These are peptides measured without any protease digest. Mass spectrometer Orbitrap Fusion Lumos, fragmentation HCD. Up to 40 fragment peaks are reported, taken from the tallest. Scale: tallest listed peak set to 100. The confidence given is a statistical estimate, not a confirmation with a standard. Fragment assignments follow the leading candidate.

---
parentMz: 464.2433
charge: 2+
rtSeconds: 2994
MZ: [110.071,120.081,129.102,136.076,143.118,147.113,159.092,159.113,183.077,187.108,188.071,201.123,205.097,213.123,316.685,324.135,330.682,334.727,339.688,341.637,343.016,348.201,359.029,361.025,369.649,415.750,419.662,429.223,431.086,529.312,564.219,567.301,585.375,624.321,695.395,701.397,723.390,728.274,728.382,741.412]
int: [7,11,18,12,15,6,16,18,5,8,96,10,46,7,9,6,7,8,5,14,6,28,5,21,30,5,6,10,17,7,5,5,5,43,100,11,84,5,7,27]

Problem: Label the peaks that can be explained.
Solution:
y1 205.097
y7 728.382
b6 567.301
b7 624.321
b8 723.390
b2-17 183.077
a8 695.395
imm(W) 159.092

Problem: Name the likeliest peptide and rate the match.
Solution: AQRGPGGVW
Assignment confidence: 0.99
Lower-ranked matches: none in contention

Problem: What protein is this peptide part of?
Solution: Serum amyloid A-4 protein (SAA4, P35542), residues 63 to 71.

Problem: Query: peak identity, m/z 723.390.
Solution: What appears at m/z 723.390 is b8, namely the first 8 residues (AQRGPGGV), charge 1+.

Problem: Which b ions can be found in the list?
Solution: b6, b7 and b8.

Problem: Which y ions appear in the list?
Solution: y1 and y7.